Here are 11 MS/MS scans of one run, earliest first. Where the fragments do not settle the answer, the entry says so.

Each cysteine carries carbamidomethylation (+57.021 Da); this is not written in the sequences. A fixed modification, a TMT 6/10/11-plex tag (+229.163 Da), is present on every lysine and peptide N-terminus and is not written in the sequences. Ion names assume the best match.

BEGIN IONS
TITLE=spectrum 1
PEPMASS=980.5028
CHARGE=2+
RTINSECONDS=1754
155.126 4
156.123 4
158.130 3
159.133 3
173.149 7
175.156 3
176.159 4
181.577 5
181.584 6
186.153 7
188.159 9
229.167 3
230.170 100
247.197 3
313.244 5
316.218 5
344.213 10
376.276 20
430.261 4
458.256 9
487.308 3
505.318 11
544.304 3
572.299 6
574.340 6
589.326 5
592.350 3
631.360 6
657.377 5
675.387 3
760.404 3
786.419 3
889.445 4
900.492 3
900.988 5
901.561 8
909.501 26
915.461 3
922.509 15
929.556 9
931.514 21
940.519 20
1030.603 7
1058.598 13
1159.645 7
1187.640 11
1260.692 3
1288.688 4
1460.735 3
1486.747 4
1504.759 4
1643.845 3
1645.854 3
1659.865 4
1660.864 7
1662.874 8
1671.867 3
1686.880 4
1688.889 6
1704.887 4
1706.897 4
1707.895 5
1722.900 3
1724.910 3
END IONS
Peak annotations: [(376.276, "y1+ +K"), (505.318, "y2+ +E"), (344.213, "b1+ +N"), (458.256, "b2+ +N"), (572.299, "b3+ +N"), (929.556, "b4+ +K"), (1058.598, "b5+ +E"), (1187.640, "b6+ +E"), (1288.688, "b7+ +T"), (487.308, "y2-H2O+"), (574.340, "y3-H3PO4+"), (675.387, "y4-H3PO4+"), (1486.747, "b9-H3PO4+"), (316.218, "a1+"), (430.261, "a2+"), (544.304, "a3+"), (901.561, "a4+"), (1030.603, "a5+"), (1159.645, "a6+"), (1260.692, "a7+"), (931.514, "precursor-H3PO4++"), (230.170, "tag ion")]
Likeliest peptide: NNNKEETS[+79.9663]EK
Reliability: strong, 85%
Also possible: NNNKEET[+79.9663]SEK, very weak, 15%
Theoretical neutral mass: 1958.9919 Da
Intensity explained: 54%
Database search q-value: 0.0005
Protein's organism: Plasmodium falciparum
Measured neutral mass: 1958.991 Da
Stretches of unproven order: none

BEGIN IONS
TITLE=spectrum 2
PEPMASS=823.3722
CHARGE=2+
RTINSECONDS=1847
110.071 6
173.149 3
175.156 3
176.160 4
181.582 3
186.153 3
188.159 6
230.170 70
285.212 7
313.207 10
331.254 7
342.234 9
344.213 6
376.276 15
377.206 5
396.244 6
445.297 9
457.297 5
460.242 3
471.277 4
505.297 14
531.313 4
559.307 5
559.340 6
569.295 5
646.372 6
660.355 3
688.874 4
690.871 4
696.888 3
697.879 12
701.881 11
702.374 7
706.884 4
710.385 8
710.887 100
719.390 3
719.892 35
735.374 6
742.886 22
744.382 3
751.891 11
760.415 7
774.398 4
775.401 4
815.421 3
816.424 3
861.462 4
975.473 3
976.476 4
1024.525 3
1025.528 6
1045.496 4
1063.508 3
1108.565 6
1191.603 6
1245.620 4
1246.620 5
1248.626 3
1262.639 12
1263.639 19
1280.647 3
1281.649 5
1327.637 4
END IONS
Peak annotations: [(376.276, "y1+ +K"), (377.206, "b1+ +M[+15.9949]"), (445.297, "y2-H3PO4+"), (559.340, "y3-H3PO4+"), (646.372, "y4-H3PO4+"), (760.415, "y5-H3PO4+"), (861.462, "y6-H3PO4+"), (1024.525, "y7-H3PO4+"), (460.242, "b2-CH4SO+"), (774.398, "precursor-H3PO4++"), (230.170, "tag ion")]
Likeliest peptide: M[+15.9949]M[+15.9949]YTNSNS[+79.9663]K
Reliability: strong, 85%
Theoretical neutral mass: 1644.7294 Da
Intensity explained: 23%
Protein's organism: Plasmodium falciparum
Measured neutral mass: 1644.730 Da
Stretches of unproven order: M2-S8

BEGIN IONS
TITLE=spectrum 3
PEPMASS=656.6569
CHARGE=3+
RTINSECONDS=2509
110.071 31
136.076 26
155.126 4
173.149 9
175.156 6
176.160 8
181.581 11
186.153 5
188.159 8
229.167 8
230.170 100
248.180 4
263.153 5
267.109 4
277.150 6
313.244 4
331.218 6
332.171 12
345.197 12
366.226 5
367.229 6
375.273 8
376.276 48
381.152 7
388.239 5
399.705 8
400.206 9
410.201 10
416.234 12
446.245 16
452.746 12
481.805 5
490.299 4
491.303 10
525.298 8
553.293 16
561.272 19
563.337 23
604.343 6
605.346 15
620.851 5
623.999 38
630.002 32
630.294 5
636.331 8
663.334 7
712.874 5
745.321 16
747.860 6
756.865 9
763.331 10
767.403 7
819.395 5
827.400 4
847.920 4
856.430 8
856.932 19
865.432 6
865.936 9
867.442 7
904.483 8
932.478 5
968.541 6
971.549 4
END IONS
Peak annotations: [(376.276, "y1+ +K"), (491.303, "y2+ +D"), (605.346, "y3+ +N"), (481.805, "y4++ +K"), (563.337, "y5++ +Y"), (620.851, "y6++ +D"), (331.218, "b1+ +T"), (446.245, "b2+ +D"), (561.272, "b3+ +D"), (712.874, "y8-H3PO4++"), (630.294, "b4-H3PO4+"), (745.321, "b5-H3PO4+"), (747.860, "b9-H3PO4++"), (623.999, "precursor-H3PO4+++"), (136.076, "immonium Y"), (230.170, "tag ion")]
Likeliest peptide: TDDS[+79.9663]DYKNDK
Reliability: very strong, 99%
Theoretical neutral mass: 1966.9494 Da
Intensity explained: 45%
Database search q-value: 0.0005
Protein's organism: Plasmodium falciparum
Measured neutral mass: 1966.949 Da
Stretches of unproven order: none

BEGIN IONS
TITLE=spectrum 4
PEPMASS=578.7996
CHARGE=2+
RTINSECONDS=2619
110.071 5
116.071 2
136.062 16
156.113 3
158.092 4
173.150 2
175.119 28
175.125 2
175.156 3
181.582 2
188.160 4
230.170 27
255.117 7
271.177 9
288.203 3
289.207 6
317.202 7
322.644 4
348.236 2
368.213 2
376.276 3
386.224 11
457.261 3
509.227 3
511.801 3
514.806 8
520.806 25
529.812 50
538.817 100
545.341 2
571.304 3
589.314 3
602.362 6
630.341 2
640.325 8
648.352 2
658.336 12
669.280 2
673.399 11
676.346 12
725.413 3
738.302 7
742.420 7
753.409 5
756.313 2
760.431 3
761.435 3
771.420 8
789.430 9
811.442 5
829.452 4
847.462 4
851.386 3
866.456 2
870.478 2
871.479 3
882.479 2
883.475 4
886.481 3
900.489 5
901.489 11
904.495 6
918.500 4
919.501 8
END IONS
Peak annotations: [(175.119, "y1+ +R"), (288.203, "y2+ +I"), (545.341, "y5+ +GSI"), (602.362, "y6+ +G"), (673.399, "y7+ +A"), (317.202, "b1+ +S"), (669.280, "b5+"), (756.313, "b6+ +S"), (158.092, "y1-NH3+"), (271.177, "y2-NH3+"), (742.420, "y8-H3PO4+"), (386.224, "b2-H3PO4+"), (457.261, "b3-H3PO4+"), (571.304, "b5-H3PO4+"), (658.336, "b6-H3PO4+"), (738.302, "b6-H2O+"), (771.420, "b7-H3PO4+"), (851.386, "b7-H2O+"), (289.207, "a1+"), (529.812, "precursor-H3PO4++"), (230.170, "tag ion")]
Likeliest peptide: SS[+79.9663]AGGSIIR
Reliability: strong, 90%
Also possible: S[+79.9663]SAGGSIIR, very weak, 5%
Theoretical neutral mass: 1155.5852 Da
Intensity explained: 40%
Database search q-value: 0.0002
Protein's organism: Plasmodium falciparum
Measured neutral mass: 1155.585 Da
Stretches of unproven order: none

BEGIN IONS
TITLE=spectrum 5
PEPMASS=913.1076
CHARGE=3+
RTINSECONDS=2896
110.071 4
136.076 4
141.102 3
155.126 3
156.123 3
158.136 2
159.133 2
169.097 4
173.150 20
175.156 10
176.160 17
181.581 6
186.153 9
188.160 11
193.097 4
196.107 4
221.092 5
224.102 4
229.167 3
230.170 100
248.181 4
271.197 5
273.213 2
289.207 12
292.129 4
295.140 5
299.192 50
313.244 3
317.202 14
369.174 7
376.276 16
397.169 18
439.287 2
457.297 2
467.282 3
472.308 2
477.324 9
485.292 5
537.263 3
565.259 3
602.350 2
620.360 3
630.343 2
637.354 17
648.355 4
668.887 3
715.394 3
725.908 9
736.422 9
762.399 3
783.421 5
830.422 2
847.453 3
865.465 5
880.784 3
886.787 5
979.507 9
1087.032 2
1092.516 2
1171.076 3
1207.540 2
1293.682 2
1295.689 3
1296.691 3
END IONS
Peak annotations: [(376.276, "y1+ +K"), (477.324, "y2+ +T"), (637.354, "y3+ +C"), (736.422, "y4+ +V"), (865.465, "y5+ +E"), (979.507, "y6+ +N"), (668.887, "y7++ +K"), (725.908, "y8++ +N"), (783.421, "y9++ +D"), (317.202, "b1+ +S"), (485.292, "b3+ +PA"), (648.355, "b4+ +Y"), (762.399, "b5+ +N"), (847.453, "y5-H2O+"), (467.282, "b3-H2O+"), (630.343, "b4-H2O+"), (289.207, "a1+"), (457.297, "a3+"), (620.360, "a4+"), (715.394, "internal NKNE"), (136.076, "immonium Y"), (230.170, "tag ion")]
Likeliest peptide: SPAYNT[+79.9663]NDDNKNEVCTK
Reliability: weak, 55%
Also possible: S[+79.9663]PAYNTNDDNKNEVCTK, weak, 45%
Protein's organism: Plasmodium falciparum
Measured neutral mass: 2736.301 Da

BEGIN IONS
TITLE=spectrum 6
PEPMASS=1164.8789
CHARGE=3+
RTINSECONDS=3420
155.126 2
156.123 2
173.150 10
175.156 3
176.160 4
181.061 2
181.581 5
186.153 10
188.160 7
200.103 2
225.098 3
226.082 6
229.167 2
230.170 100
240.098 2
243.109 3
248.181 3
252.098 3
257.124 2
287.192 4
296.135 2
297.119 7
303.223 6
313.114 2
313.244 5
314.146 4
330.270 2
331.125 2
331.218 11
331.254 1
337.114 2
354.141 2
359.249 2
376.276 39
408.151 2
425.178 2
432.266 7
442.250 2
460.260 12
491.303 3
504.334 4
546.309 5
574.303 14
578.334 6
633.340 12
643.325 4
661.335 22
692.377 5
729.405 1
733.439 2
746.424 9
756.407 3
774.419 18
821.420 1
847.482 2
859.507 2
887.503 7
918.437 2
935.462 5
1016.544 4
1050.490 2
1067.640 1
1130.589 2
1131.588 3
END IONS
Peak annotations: [(376.276, "y1+ +K"), (491.303, "y2+ +D"), (578.334, "y3+ +S"), (692.377, "y4+ +N"), (821.420, "y5+ +E"), (935.462, "y6+ +N"), (1050.490, "y7+ +D"), (331.218, "b1+ +T"), (460.260, "b2+ +E"), (574.303, "b3+ +N"), (661.335, "b4+ +S"), (774.419, "b5+ +L"), (887.503, "b6+ +L"), (1016.544, "b7+ +E"), (1130.589, "b8+ +N"), (359.249, "y1-NH3+"), (918.437, "y6-NH3+"), (442.250, "b2-H2O+"), (643.325, "b4-H2O+"), (756.407, "b5-H2O+"), (303.223, "a1+"), (432.266, "a2+"), (546.309, "a3+"), (633.340, "a4+"), (746.424, "a5+"), (859.507, "a6+"), (313.114, "internal ENS-H2O"), (331.125, "internal ENS"), (230.170, "tag ion")]
Likeliest peptide: TENSLLENNSNENKS[+79.9663]ETDNENSDK
Reliability: weak, 40%
Also possible: TENSLLENNS[+79.9663]NENKSETDNENSDK, very weak, 35%; TENSLLENNSNENKSET[+79.9663]DNENSDK, very weak, 20%
Protein's organism: Plasmodium falciparum
Measured neutral mass: 3491.615 Da

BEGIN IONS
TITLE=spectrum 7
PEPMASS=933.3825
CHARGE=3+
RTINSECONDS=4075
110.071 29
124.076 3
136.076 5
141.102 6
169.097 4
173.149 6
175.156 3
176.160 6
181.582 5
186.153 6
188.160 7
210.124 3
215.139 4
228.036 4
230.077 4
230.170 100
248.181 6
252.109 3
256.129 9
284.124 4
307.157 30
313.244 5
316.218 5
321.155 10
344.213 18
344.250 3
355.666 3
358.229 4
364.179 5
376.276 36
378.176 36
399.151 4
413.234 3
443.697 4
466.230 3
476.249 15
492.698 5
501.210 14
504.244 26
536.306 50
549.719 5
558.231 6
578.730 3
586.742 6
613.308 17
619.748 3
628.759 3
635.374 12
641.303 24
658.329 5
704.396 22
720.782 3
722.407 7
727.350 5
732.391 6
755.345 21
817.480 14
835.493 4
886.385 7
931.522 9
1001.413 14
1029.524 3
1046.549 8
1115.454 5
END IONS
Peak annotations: [(376.276, "y1+ +K"), (536.306, "y2+ +C"), (635.374, "y3+ +V"), (344.213, "b1+ +N"), (504.244, "b2+ +C"), (641.303, "b3+ +H"), (321.155, "b3++"), (755.345, "b4+ +N"), (378.176, "b4++"), (886.385, "b5+ +M"), (443.697, "b5++"), (1001.413, "b6+ +D"), (501.210, "b6++"), (1115.454, "b7+ +N"), (558.231, "b7++"), (586.742, "b8++ +G"), (704.396, "y4-H3PO4+"), (817.480, "y5-H3PO4+"), (931.522, "y6-H3PO4+"), (1046.549, "y7-H3PO4+"), (492.698, "b6-NH3++"), (549.719, "b7-NH3++"), (628.759, "b9-NH3++"), (316.218, "a1+"), (476.249, "a2+"), (613.308, "a3+"), (727.350, "a4+"), (230.077, "internal DN"), (252.109, "internal HN"), (110.071, "immonium H"), (230.170, "tag ion")]
Likeliest peptide: NCHNMDNGTDS[+79.9663]VDNLS[+79.9663]VCK
Reliability: weak, 60%
Also possible: NCHNMDNGT[+79.9663]DSVDNLS[+79.9663]VCK, very weak, 35%
Protein's organism: Plasmodium falciparum
Measured neutral mass: 2797.126 Da

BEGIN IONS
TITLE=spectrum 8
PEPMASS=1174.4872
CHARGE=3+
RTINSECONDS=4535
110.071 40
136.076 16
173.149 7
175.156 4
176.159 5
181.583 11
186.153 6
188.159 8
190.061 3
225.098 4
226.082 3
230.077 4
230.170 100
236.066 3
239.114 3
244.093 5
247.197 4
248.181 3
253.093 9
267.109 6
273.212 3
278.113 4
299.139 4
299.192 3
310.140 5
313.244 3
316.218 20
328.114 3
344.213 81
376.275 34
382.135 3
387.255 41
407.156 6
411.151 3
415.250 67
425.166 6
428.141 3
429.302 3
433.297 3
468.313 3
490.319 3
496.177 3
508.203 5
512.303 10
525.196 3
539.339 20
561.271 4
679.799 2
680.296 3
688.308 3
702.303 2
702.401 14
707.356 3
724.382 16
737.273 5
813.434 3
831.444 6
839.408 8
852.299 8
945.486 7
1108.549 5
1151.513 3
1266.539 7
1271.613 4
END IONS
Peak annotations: [(376.275, "y1+ +K"), (539.339, "y2+ +Y"), (702.401, "y3+ +Y"), (831.444, "y4+ +E"), (945.486, "y5+ +N"), (1108.549, "y6+ +Y"), (1271.613, "y7+ +Y"), (344.213, "b1+ +N"), (415.250, "b2+ +A"), (512.303, "b3+ +P"), (724.382, "b5+ +PD"), (839.408, "b6+ +D"), (813.434, "y4-H2O+"), (707.356, "b5-NH3+"), (1151.513, "b9-H3PO4+"), (1266.539, "b10-H3PO4+"), (702.303, "b11-H3PO4++"), (316.218, "a1+"), (387.255, "a2+"), (225.098, "internal DH-CO"), (226.082, "internal EN-H2O"), (230.077, "internal ND"), (239.114, "internal HE-CO"), (244.093, "internal EN"), (253.093, "internal DH"), (267.109, "internal HE"), (278.113, "internal NY"), (310.140, "internal PPD"), (328.114, "internal PDD"), (382.135, "internal DHE"), (407.156, "internal YNE"), (425.166, "internal PPDD"), (496.177, "internal DHEN"), (110.071, "immonium H"), (136.076, "immonium Y"), (230.170, "tag ion")]
Likeliest peptide: NAPPDDT[+79.9663]NDDHENDNNYYYNEYYK
Reliability: very strong, 99%
Theoretical neutral mass: 3520.4411 Da
Intensity explained: 83%
Protein's organism: Plasmodium falciparum
Measured neutral mass: 3520.440 Da
Stretches of unproven order: P4-D5, T7-Y17

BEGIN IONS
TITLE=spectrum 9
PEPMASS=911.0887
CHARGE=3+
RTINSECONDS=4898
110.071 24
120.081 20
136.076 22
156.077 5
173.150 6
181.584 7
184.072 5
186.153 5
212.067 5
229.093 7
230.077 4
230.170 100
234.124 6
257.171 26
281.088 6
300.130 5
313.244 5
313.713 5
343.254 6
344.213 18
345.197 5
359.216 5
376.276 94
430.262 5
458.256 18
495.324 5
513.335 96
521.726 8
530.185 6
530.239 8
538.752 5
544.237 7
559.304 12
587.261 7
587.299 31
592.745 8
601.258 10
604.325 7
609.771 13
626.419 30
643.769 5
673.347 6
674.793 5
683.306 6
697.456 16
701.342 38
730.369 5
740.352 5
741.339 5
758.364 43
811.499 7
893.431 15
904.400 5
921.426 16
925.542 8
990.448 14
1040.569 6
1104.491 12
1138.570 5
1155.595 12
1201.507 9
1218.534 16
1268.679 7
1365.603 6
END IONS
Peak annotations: [(376.276, "y1+ +K"), (513.335, "y2+ +H"), (257.171, "y2++"), (626.419, "y3+ +L"), (313.713, "y3++"), (697.456, "y4+ +A"), (811.499, "y5+ +N"), (925.542, "y6+ +N"), (1040.569, "y7+ +D"), (1155.595, "y8+ +D"), (1268.679, "y9+ +L"), (344.213, "b1+ +N"), (458.256, "b2+ +N"), (587.299, "b3+ +E"), (701.342, "b4+ +N"), (758.364, "b5+ +G"), (921.426, "b6+ +Y"), (495.324, "y2-H2O+"), (1138.570, "y8-NH3+"), (740.352, "b5-H2O+"), (741.339, "b5-NH3+"), (904.400, "b6-NH3+"), (990.448, "b7-H3PO4+"), (1104.491, "b8-H3PO4+"), (1218.534, "b9-H3PO4+"), (1365.603, "b10-H3PO4+"), (430.262, "a2+"), (559.304, "a3+"), (673.347, "a4+"), (730.369, "a5+"), (893.431, "a6+"), (229.093, "internal NN"), (230.077, "internal DN"), (300.130, "internal NNA"), (110.071, "immonium H"), (120.081, "immonium F"), (136.076, "immonium Y"), (230.170, "tag ion")]
Likeliest peptide: NNENGYS[+79.9663]NNFLDDNNALHK
Reliability: very strong, 99%
Theoretical neutral mass: 2730.2441 Da
Intensity explained: 82%
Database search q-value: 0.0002
Protein's organism: Plasmodium falciparum
Measured neutral mass: 2730.244 Da
Stretches of unproven order: S7-F10

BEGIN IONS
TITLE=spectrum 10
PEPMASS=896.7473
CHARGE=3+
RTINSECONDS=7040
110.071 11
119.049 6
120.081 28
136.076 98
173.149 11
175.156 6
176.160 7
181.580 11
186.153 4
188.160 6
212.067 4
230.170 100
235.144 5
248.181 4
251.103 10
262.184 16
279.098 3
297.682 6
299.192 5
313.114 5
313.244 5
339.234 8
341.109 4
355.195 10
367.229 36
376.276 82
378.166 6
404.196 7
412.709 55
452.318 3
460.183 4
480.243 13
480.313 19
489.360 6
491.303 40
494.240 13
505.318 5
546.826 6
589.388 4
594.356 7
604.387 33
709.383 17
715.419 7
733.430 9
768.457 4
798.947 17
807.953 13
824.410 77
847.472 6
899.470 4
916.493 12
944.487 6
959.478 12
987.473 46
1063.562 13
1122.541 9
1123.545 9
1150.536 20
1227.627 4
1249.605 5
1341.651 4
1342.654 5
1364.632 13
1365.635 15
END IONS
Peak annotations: [(376.276, "y1+ +K"), (491.303, "y2+ +D"), (604.387, "y3+ +L"), (733.430, "y4+ +E"), (847.472, "y5+ +N"), (367.229, "b1+ +H"), (480.313, "b2+ +I"), (594.356, "b3+ +N"), (297.682, "b3++"), (709.383, "b4+ +D"), (355.195, "b4++"), (824.410, "b5+ +D"), (412.709, "b5++"), (987.473, "b6+ +Y"), (494.240, "b6++"), (1150.536, "b7+ +Y"), (1249.605, "b8+ +V"), (1364.632, "b9+ +D"), (715.419, "y4-H2O+"), (916.493, "y6-H3PO4+"), (1063.562, "y7-H3PO4+"), (1341.651, "y9-H3PO4+"), (404.196, "b5-NH3++"), (339.234, "a1+"), (452.318, "a2+"), (959.478, "a6+"), (1122.541, "a7+"), (251.103, "internal DY-CO"), (279.098, "internal DY"), (378.166, "internal YVD"), (110.071, "immonium H"), (120.081, "immonium F"), (136.076, "immonium Y"), (230.170, "tag ion"), (1123.545, "a7+ M+1"), (1342.654, "y9-H3PO4+ M+1"), (1365.635, "b9+ M+1")]
Likeliest peptide: HINDDYYVDYFS[+79.9663]NELDK
Reliability: very strong, 99%
Theoretical neutral mass: 2687.2198 Da
Intensity explained: 82%
Protein's organism: Plasmodium falciparum
Measured neutral mass: 2687.220 Da
Stretches of unproven order: Y10-S12

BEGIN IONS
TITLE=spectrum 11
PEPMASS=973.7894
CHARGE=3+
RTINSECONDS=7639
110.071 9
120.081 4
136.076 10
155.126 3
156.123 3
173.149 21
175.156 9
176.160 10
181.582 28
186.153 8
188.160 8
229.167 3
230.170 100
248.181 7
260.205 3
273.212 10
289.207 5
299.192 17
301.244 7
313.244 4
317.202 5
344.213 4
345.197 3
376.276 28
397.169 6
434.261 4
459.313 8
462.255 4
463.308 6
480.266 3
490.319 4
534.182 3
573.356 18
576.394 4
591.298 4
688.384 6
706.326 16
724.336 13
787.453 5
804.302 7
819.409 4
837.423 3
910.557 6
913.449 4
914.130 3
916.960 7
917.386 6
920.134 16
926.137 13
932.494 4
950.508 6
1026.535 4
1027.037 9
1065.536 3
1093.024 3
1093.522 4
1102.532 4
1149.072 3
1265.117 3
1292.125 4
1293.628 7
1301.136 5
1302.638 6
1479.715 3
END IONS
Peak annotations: [(376.276, "y1+ +K"), (397.169, "b1+ +S[+79.9663]"), (804.302, "b4+ +YED"), (917.386, "b5+ +I"), (459.313, "y2-CH4SO+"), (573.356, "y3-CH4SO+"), (688.384, "y4-CH4SO+"), (787.453, "y5-CH4SO+"), (950.508, "y6-CH4SO+"), (1065.536, "y7-CH4SO+"), (462.255, "b2-H3PO4+"), (591.298, "b3-H3PO4+"), (706.326, "b4-H3PO4+"), (819.409, "b5-H3PO4+"), (932.494, "b6-H3PO4+"), (1093.024, "b16-H3PO4++"), (136.076, "immonium Y"), (230.170, "tag ion"), (1093.522, "b16-H3PO4++ M+1")]
Likeliest peptide: S[+79.9663]YEDILTCTIERDYVDNM[+15.9949]K
Reliability: moderate, 80%
Also possible: SYEDILTCTIERDY[+79.9663]VDNM[+15.9949]K, very weak, 5%
Protein's organism: Plasmodium falciparum
Measured neutral mass: 2918.346 Da

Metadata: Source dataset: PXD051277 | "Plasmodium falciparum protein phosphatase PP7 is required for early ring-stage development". Sample species: Plasmodium falciparum 3D7. Proteins were cut into peptides with trypsin. Instrument used: Orbitrap Eclipse. Fragmentation used: HCD.